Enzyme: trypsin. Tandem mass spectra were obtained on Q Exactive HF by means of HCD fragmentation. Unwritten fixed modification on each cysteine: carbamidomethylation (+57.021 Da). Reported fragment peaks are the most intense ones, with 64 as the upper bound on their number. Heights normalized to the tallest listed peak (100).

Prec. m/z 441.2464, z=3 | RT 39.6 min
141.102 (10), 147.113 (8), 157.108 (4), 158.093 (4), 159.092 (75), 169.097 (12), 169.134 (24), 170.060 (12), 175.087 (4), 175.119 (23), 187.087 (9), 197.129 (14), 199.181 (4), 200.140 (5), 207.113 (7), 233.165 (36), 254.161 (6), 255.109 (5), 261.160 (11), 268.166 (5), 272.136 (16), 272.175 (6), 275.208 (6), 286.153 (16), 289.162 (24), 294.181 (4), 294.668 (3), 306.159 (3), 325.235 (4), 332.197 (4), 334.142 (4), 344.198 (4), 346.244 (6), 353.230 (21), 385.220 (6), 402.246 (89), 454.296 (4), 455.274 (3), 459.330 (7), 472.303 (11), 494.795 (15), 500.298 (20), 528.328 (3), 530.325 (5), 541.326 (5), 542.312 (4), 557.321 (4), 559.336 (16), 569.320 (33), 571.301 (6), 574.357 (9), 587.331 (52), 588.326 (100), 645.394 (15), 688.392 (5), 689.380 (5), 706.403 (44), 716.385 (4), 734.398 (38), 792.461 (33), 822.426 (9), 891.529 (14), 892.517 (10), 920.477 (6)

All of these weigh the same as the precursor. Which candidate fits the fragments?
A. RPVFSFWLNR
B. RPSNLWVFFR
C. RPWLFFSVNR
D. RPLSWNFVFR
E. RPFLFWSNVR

A, which is RPVFSFWLNR. Ion matches (b and y): 12 for A, 2 for B, 3 for C, 2 for D and 2 for E.

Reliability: 99%
Identified fragments: y4 (588.326) | y3 (402.246) | imm W (159.092) | b5 (587.331) | a6 (706.403) | b6 (734.398) | b5-H2O (569.320) | internal PV-CO (169.134) | y2 (289.162) | y1 (175.119) | b3 (353.230) | b4 (500.298) | y4-NH3(2+) (286.153) | a5 (559.336) | y2-NH3 (272.136) | internal PV (197.129) | a4 (472.303) | y6 (822.426) | y3-NH3 (385.220) | y4-NH3 (571.301) | b2 (254.161) | b7 (920.477) | internal PVF (344.198) | y1-H2O (157.108) | b6-H2O (716.385) | a3 (325.235) | y1-NH3 (158.093) | y4(2+) (294.668)
Probable co-eluting peptide: FIAPVFADLAKK [z=3] - y1 (147.113) | b2 (261.160) | y2 (275.208) | b3 (332.197) | y3 (346.244) | y4 (459.330) | y5 (574.357) | y6 (645.394) | y7 (792.461) | y8 (891.529)